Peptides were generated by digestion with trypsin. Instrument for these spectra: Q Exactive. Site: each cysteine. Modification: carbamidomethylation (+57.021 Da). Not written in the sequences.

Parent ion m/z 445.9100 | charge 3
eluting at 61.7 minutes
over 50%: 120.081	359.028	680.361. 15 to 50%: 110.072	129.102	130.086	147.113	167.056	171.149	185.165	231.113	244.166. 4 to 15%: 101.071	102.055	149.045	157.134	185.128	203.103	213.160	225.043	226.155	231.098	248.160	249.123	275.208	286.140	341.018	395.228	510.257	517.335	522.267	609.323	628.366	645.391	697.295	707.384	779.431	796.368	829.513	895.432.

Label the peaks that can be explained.
Q immonium = 101.071, a1 = 102.055, F immonium = 120.081, y1-18 = 129.102, y1-17 = 130.086, y1 = 147.113, a2 = 249.123, y2 = 275.208, y4 = 517.335, y5-17 = 628.366, y5 = 645.391, y7 = 829.513

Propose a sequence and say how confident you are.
{"EFTEALQELKK": "near certain"}
Another precursor seems to contribute: LVAVDFTK [z=2] - b2 = 213.160, y2 = 248.160, y3 = 395.228, y4 = 510.257, y5 = 609.323, y6 = 680.361, y7 = 779.431